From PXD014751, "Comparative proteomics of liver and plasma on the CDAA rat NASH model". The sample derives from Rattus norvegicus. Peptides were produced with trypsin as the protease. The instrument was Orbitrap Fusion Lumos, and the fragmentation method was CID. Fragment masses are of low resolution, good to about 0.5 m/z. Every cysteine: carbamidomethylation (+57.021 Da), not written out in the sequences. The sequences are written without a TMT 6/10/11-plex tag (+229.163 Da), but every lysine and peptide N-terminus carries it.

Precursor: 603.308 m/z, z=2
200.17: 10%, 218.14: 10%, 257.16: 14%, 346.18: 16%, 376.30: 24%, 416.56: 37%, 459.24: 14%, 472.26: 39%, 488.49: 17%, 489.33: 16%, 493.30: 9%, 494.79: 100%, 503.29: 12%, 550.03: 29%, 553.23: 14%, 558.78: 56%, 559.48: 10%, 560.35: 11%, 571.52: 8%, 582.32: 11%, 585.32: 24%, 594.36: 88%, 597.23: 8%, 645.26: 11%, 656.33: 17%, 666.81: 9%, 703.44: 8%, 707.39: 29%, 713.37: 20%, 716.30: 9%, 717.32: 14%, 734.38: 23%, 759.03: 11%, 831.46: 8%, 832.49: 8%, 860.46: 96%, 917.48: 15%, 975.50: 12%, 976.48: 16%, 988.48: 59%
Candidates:
1) QNPSGFGAQA - 99%
Mods: only the fixed ones | Chemical formula: C49[13C]4H81N14[15N]O17 | Intensity explained: 45% | Cleavages seen: 6 of 9 | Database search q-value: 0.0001 | Protein: UDP-glucose 4-epimerase (Gale, A0ABK0L7I7) | Protein positions: 372-381
Annotation:
200.17,y2-H2O
218.14,y2
346.18,y4
472.26,b2
493.30,y5
594.36,parent-H2O++
656.33,b4
713.37,b5
716.30,y8-H2O
717.32,y8-NH3
734.38,y8
860.46,b6
917.48,b7
988.48,b8